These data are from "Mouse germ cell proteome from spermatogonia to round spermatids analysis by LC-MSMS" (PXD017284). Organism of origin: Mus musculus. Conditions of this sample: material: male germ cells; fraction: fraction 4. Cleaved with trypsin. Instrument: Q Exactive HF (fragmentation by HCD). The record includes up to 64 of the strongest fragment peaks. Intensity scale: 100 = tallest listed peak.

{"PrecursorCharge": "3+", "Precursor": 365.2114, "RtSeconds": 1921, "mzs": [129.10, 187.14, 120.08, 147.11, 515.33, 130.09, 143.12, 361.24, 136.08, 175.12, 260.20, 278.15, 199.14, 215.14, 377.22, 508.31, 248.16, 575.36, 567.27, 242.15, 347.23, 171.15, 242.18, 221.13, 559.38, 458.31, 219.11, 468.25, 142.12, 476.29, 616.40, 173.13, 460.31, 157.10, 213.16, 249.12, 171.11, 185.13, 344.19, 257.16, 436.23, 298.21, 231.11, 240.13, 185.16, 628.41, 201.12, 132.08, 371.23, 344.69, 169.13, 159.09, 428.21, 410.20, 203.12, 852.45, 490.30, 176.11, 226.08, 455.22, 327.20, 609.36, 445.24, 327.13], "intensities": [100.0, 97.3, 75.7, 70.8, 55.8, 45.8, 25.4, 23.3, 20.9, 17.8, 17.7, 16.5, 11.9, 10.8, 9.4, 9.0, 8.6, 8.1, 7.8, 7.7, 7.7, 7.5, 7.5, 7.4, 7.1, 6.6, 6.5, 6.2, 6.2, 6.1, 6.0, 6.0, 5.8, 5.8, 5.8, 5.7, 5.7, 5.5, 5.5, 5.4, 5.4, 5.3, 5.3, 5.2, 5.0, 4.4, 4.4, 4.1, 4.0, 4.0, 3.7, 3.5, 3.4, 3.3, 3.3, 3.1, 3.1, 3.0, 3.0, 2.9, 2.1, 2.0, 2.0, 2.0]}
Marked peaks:
147.11 → y1 +K
260.20 → y2 +I
361.24 → y3 +T
508.31 → y4 +F
609.36 → y5 +T
852.45 → y7 +EN
242.18 → b2 +LK
371.23 → b3 +E
129.10 → y1-H2O
130.09 → y1-NH3
490.30 → y4-H2O
120.08 → immonium F
Assignment: LKENTFTIK (99%)
Modifications: none | Formula: C50H84N12O15 | Precursor mass error: -5.1 ppm | Matched intensity: 42% | Bonds covered: 7 of 8 | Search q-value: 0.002